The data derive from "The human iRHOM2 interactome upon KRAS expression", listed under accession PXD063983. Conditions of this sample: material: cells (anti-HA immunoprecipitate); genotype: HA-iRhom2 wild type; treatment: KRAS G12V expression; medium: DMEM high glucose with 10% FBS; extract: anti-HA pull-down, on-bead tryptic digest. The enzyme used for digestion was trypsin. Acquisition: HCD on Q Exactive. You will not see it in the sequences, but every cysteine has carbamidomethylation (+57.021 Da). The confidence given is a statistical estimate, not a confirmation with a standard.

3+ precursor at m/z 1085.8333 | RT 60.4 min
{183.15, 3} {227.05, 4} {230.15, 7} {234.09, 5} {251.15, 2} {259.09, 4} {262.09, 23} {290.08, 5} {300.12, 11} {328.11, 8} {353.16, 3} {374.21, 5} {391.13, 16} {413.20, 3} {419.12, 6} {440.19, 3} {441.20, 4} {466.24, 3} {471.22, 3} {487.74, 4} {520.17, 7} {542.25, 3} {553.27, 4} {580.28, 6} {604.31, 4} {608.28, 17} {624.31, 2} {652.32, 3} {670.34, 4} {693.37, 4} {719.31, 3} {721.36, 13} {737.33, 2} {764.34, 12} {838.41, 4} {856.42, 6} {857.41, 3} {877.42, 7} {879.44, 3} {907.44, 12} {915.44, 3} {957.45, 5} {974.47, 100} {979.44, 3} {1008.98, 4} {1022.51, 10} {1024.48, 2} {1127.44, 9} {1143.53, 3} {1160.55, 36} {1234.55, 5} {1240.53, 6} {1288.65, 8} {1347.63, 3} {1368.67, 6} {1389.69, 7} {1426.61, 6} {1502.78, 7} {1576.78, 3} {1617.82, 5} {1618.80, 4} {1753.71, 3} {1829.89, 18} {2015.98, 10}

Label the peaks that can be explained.
230.15: internal TK, 234.09: a2, 251.15: internal HI, 259.09: internal EE, 262.09: b2, 290.08: internal CE, 328.11: internal PDD, 353.16: internal SGAH, 374.21: y3, 391.13: b3, 419.12: internal CEE, 441.20: internal PDDI, 471.22: internal PASSGA, 487.74: y8 2+, 520.17: b4, 542.25: internal PDDIT, 604.31: y5, 670.34: internal PDDITK, 764.34: y6, 877.42: y7, 915.44: y15 2+, 957.45: y8-NH3, 974.47: y8, 1127.44: b11, 1143.53: y9-NH3, 1160.55: y9, 1240.53: b12, 1288.65: y10, 1368.67: y24 2+, 1389.69: y11, 1426.61: b13, 1502.78: y12, 1617.82: y13, 1753.71: b16, 1829.89: y15, 2015.98: y16

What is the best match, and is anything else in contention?
  TCEEPASSGAHIWPDDITKWPICTEQAR: 99%

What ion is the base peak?
The peak at m/z 974.47 comes from y8, that is, the last 8 residues (PICTEQAR), charge 1+.

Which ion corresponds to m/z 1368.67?
m/z 1368.67 corresponds to y24 2+, i.e. the last 24 residues (PASSGAHIWPDDITKWPICTEQAR), charge 2+.

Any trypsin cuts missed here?
1, on the C-terminal side of K19.